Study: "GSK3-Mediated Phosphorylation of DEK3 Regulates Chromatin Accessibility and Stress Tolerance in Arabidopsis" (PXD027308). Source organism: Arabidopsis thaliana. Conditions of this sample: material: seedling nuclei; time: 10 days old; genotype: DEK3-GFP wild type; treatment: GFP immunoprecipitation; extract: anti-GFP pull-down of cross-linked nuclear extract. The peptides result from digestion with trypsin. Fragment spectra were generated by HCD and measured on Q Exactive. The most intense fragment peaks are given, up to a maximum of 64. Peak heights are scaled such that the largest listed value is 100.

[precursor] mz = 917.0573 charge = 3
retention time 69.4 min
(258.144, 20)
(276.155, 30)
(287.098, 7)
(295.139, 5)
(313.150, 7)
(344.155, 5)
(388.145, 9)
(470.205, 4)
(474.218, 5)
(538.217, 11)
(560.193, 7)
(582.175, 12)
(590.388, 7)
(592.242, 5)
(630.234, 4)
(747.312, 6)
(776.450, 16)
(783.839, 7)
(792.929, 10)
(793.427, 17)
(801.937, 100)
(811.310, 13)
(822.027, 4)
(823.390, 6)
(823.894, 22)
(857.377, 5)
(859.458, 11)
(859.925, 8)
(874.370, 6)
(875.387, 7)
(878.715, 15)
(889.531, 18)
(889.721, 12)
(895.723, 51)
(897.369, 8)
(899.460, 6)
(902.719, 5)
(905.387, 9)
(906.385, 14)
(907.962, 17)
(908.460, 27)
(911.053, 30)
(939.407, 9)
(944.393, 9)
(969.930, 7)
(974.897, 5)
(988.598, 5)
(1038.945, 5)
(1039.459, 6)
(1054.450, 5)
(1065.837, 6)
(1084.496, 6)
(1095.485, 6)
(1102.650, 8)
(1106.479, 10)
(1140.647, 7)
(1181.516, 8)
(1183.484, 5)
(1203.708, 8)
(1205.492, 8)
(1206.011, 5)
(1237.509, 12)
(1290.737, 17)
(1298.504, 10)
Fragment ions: 276.155 = y2 +EK | 538.217 = y4 +M(ox)D | 811.310 = y7 +GTD | 939.407 = y8 +K | 470.205 = y8^2 | 1183.484 = y10 +ED | 592.242 = y10^2 | 1298.504 = y11 +D | 974.897 = y17^2 | 1038.945 = y18^2 +K | 1095.485 = y19^2 +I | 1181.516 = y21^2 +GD | 878.715 = y24^3 +GNT | 287.098 = b3 +DGN | 388.145 = b4 +T | 560.193 = b6 +GD | 783.839 = b15^2 | 969.930 = b18^2 +EDK | 1106.479 = b21^2 +GTD | 1237.509 = b23^2 +M(ox)D | 258.144 = y2-H2O | 474.218 = y4-CH4SO | 747.312 = y13-NH3^2 | 897.369 = b17-NH3^2 | 895.723 = parent-CH4SO^3 | 911.053 = parent-H2O^3
Putative IDs:
* DGNTGDIKEEGTLVDEDKGTDM(ox)DEK, carrying a sodium ion in place of a proton (+21.982 Da) at an undetermined site (prob. 90%)